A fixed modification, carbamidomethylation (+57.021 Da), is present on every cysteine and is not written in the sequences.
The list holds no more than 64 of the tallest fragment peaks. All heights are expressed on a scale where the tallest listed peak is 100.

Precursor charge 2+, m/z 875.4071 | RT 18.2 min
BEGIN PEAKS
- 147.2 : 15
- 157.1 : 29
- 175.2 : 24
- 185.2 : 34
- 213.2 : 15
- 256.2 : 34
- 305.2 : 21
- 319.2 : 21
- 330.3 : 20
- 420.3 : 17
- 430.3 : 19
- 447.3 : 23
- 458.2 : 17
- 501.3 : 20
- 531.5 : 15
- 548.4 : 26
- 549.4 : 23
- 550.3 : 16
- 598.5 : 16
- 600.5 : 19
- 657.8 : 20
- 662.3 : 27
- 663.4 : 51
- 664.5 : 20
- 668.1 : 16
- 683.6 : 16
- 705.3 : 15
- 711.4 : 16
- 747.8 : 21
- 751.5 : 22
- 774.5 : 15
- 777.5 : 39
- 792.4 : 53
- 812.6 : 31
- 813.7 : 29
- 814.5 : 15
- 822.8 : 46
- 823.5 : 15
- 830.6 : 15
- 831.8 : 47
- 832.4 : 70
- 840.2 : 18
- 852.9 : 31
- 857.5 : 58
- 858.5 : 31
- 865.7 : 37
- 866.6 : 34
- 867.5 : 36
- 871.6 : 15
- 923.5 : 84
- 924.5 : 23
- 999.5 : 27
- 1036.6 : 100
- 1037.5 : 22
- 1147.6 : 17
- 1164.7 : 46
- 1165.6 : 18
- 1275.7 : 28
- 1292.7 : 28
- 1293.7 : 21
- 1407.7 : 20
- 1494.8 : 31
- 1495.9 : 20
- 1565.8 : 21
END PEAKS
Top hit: none found
Neutral mass: 1748.800 Da

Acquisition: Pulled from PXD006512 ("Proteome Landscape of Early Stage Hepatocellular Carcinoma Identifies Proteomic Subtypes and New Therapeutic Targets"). Sample origin: Homo sapiens. Protease for the digest: trypsin. Instrument: Orbitrap Fusion (fragmentation by HCD). Fragment m/z values are accurate only to about 0.5.